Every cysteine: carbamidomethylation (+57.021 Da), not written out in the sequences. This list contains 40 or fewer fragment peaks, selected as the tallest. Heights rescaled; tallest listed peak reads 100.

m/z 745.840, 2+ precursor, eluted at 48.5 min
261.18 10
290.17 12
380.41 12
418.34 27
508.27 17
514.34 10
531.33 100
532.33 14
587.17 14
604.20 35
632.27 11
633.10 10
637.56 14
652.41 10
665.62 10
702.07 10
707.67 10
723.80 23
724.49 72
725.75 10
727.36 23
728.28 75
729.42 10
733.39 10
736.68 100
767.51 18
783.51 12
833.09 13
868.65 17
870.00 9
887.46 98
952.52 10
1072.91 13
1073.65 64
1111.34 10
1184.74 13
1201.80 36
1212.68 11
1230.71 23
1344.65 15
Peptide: CEQWYSEQLNK(+6.02) 99%
PTMs: a heavy SILAC label on K11 | Chemical formula: C58[13C]6H93N17O22S | Backbone bonds with an ion: 7 of 10 | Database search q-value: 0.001 | Residues the ladder does not order: C1-E2, L9-K11
Peak annotations: {"290.17": "b(2)+", "380.41": "y(3)+", "418.34": "b(3)+", "508.27": "y(4)+", "587.17": "b(4)-NH3+", "604.20": "b(4)+", "637.56": "y(5)+", "724.49": "y(6)+", "736.68": "prec-H2O++", "767.51": "b(5)+", "887.46": "y(7)+", "1073.65": "y(8)+", "1111.34": "b(8)+", "1184.74": "y(9)-NH3+", "1201.80": "y(9)+"}

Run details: Species sampled: Saccharomyces cerevisiae. Experimental condition: run type: fraction series; material: daughter cells; time: one synchronized cell cycle from virgin G1 cells; fraction: 3. Proteolysis was carried out with trypsin. The spectra were recorded on LTQ Orbitrap. The fragment scans are low resolution (about ±0.5 m/z).